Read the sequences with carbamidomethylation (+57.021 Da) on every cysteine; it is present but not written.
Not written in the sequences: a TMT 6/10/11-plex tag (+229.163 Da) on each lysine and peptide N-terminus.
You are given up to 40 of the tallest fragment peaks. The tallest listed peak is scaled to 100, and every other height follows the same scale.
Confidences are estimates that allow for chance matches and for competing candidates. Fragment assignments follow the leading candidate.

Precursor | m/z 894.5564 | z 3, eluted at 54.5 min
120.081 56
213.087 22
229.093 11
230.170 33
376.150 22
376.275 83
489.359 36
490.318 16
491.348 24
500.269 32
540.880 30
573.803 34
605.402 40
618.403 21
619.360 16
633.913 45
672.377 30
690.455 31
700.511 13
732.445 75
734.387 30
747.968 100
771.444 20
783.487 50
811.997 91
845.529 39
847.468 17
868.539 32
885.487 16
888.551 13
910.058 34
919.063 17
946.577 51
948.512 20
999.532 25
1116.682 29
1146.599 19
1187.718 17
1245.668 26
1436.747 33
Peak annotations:
mz,ion
376.275,y1 +K
489.359,y2 +I
618.403,y3 +E
732.445,y4 +N
845.529,y5 +I
946.577,y6 +T
1116.682,y8 +GL
1187.718,y9 +A
700.511,b2 +LK
491.348,b5 2+ +PAL
540.880,b6 2+ +V
605.402,b7 2+ +E
633.913,b8 2+ +G
690.455,b9 2+ +L
747.968,b10 2+ +D
783.487,b11 2+ +A
811.997,b12 2+ +G
868.539,b13 2+ +L
919.063,b14 2+ +T
910.058,b14-H2O 2+
888.551,p-H2O 3+
230.170,cleaved tag
Best hit: LKPALVEGLDAGLTINEIK
Conf.: firm, 99%
Modified residues: only the fixed ones
Theoretical neutral mass: 2680.6347 Da
Precursor error: +4.7 ppm
Share of listed intensity explained: 67%
Bond coverage: 15 of 18
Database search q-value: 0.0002
Species: Oceanidesulfovibrio marinus
Measured neutral mass: 2680.647 Da
Residues the ladder does not order: L1-K2, P3-L5

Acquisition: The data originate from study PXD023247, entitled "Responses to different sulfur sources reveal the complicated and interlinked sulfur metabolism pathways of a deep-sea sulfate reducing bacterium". Source organism: Oceanidesulfovibrio marinus. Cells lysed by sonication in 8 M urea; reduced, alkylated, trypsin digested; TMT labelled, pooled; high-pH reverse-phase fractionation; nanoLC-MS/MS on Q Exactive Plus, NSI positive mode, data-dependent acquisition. The sample: run type: fraction series; strain: CS1; material: cells. Digested with trypsin. Instrument: Q Exactive Plus (fragmentation by HCD).